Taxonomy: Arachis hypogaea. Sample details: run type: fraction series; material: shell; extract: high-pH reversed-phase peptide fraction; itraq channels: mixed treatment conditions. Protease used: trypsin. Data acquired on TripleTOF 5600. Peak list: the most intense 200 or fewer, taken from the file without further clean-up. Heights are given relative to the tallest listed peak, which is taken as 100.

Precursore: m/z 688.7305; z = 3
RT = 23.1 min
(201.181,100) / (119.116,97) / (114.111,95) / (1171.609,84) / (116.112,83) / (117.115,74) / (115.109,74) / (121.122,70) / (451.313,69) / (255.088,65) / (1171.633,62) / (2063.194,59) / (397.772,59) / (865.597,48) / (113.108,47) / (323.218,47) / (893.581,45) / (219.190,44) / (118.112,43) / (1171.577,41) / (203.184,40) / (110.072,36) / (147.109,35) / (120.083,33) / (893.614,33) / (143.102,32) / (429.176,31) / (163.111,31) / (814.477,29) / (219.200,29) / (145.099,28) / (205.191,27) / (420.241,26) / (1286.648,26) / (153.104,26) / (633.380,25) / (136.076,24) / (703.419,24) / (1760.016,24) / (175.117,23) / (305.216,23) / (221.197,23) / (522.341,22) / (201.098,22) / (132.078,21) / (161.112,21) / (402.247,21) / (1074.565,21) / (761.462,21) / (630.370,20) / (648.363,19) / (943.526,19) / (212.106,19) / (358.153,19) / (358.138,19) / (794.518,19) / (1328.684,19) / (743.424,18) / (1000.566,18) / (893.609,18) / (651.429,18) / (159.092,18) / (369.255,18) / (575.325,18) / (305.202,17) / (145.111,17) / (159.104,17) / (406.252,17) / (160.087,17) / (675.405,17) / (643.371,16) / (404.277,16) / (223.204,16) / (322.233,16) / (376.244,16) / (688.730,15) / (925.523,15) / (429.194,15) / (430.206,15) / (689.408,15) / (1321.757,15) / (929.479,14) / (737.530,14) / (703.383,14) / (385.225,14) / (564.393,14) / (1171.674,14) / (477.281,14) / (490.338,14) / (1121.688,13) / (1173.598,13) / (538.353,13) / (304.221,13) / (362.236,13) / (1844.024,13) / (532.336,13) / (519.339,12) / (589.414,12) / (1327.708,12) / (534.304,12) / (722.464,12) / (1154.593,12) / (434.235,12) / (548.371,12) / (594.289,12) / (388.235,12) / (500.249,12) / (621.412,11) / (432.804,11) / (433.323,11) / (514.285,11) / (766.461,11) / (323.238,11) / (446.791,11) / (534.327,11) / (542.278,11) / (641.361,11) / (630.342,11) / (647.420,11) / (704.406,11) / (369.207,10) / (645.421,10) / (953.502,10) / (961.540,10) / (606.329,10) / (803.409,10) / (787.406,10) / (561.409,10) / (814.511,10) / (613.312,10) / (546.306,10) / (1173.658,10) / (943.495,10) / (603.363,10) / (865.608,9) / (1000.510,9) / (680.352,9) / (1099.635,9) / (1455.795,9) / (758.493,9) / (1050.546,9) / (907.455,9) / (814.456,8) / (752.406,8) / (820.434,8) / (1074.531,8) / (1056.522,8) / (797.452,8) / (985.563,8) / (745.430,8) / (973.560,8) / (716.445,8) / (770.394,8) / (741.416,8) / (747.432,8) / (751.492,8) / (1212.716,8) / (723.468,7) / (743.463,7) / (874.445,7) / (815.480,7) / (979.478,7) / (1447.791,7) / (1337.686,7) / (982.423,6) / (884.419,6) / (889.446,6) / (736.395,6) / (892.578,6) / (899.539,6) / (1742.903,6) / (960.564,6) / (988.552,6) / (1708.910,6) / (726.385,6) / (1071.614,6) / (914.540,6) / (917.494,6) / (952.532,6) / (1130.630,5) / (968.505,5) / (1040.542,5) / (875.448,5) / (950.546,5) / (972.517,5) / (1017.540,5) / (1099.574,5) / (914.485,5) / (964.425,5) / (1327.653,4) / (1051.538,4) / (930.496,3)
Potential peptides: {"[+304.2054]-K[+304.2054]GVPMEAIVEQVR": "99%"}
Elemental formula: C77[13C]14H158N24[15N]2O25S | Calculated mass: 2063.2023 Da | Error: -15.8 ppm | Bonds covered: 10 of 12 | Precursor neutral mass: 2063.170 Da
Marked peaks: reporter ion 113.108, reporter ion 114.111, reporter ion 115.109, reporter ion 116.112, reporter ion 117.115, reporter ion 118.112, reporter ion 119.116, reporter ion 121.122, y1 175.117, b1²⁺ 369.255, y3-NH3 385.225, b2²⁺ 397.772, y3 402.247, y5 630.370, y7-NH3 797.452, y7 814.477, y7+i 815.480, a3 865.597, b3 893.609, y8-H2O 925.523, y8 943.526, y9 1074.565, b5 1121.688, y10-NH3 1154.593, y10 1171.609, b7 1321.757, y12 1327.708